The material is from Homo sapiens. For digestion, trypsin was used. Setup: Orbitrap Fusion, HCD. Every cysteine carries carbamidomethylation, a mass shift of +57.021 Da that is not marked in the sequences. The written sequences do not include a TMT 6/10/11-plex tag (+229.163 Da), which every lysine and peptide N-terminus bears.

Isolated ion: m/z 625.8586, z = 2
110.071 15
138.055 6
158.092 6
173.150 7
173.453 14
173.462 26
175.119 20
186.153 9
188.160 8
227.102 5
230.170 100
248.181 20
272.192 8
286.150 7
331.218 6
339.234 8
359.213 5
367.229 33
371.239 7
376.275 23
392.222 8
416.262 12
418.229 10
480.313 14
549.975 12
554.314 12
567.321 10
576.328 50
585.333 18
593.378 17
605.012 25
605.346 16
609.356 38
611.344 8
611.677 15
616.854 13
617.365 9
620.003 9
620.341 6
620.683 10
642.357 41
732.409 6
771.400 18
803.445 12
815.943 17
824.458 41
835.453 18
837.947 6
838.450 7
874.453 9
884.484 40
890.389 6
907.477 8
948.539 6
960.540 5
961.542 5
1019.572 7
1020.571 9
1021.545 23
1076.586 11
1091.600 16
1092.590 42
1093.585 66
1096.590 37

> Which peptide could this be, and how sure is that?
#1 HIEPELAGR - 99%

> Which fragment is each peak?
[(175.119, "y1 +R"), (416.262, "y4 +LAG"), (642.357, "y6 +PE"), (771.400, "y7 +E"), (884.484, "y8 +I"), (367.229, "b1 +H"), (480.313, "b2 +I"), (609.356, "b3 +E"), (835.453, "b5 +PE"), (418.229, "b5^2"), (948.539, "b6 +L"), (1019.572, "b7 +A"), (1076.586, "b8 +G"), (158.092, "y1-17"), (286.150, "y3-17"), (339.234, "a1"), (616.854, "p-18^2"), (110.071, "immonium H"), (230.170, "whole tag")]